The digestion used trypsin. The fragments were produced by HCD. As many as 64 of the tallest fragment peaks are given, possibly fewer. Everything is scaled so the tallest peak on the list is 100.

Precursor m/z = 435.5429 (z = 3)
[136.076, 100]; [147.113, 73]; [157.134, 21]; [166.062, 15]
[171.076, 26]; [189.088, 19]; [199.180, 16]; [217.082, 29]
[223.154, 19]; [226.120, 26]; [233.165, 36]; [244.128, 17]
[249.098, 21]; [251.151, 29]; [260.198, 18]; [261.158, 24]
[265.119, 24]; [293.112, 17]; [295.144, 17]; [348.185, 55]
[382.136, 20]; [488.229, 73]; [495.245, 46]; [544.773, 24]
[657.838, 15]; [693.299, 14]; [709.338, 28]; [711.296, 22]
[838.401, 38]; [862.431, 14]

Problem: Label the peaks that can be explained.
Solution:
y1 +K: 147.11
y2 +N: 261.16
y3 +S: 348.19
y6 +DVF: 709.34
y7 +E: 838.40
y8++ +H: 488.23
y9++ +I: 544.77
b2 +TD: 217.08
b6: 711.30
y2-NH3: 244.13
a2: 189.09
int IH-CO: 223.15
int IH: 251.15
int HED: 382.14

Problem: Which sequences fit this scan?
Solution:
* TDIHEDVFSNK (confidence 0.99)

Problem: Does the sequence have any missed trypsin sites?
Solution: Missed cleavages: none.

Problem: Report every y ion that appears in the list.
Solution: y1, y2, y3, y6, y7, y8 and y9.